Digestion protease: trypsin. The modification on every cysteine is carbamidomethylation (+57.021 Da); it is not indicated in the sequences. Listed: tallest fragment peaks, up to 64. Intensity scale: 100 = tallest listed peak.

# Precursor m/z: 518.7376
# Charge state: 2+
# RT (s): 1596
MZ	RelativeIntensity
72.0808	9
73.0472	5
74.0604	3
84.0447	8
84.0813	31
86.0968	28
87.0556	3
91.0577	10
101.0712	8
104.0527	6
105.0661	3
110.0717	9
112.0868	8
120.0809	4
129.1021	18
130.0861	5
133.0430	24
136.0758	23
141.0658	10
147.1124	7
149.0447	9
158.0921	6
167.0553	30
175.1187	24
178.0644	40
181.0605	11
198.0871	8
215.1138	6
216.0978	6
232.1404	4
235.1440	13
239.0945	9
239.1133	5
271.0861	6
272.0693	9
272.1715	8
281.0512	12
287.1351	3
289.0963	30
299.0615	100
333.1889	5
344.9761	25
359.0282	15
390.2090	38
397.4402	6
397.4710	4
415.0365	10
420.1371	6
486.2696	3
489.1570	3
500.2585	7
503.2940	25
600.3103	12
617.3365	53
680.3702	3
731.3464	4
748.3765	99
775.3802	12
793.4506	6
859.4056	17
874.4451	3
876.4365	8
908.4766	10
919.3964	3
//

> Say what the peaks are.
y1	175.12
y2	232.14
y3	333.19
y4	390.21
y5	503.29
y6	617.34
y7	748.38
y8	876.44
b2	289.10
b3	420.14
y1-NH3	158.09
y2-NH3	215.11
y5-NH3	486.27
y6-NH3	600.31
y7-NH3	731.35
y8-NH3	859.41
b2-H2O	271.09
b2-NH3	272.07
a1	133.04
internal-GTG-H2O	198.09
internal-GTG	216.10
immonium T	74.06
immonium Q-NH3	84.04
immonium L/I	86.10
immonium N	87.06
immonium Q	101.07
immonium M	104.05
immonium R-NH3	112.09

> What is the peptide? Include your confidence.
CQMNLGTGR - 99%

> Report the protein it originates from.
Transforming growth factor-beta-induced protein ig-h3 (A0A3Q0KT37), residues 389 to 397.

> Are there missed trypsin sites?
No missed sites.

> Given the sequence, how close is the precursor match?
A theoretical m/z of 518.7368 puts the error at +1.6 ppm.

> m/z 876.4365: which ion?
That's y8 at m/z 876.4365, in other words the last 8 residues (QMNLGTGR), charge 1+.